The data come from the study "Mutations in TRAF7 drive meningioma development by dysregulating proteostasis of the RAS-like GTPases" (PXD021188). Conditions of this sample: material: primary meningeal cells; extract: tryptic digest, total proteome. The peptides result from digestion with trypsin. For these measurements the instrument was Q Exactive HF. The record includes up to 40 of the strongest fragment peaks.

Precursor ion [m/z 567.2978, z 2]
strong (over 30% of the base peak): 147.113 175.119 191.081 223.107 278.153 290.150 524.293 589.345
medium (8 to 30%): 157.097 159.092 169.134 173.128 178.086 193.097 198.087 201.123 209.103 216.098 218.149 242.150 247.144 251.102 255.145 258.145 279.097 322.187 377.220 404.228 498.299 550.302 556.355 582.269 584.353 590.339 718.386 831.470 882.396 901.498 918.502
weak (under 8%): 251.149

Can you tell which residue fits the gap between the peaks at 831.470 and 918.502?
The two peaks differ by 87.032; this matches serine (S), residue mass 87.032.

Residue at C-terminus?
That is arginine (R).

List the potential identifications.
QSSLEPVAFR
Certainty: 99%

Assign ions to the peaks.
175.119  y1
198.087  b2-H2O
216.098  b2
322.187  y2
589.345  y5
718.386  y6
831.470  y7
918.502  y8

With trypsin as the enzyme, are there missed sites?
No, none.

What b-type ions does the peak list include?
b2.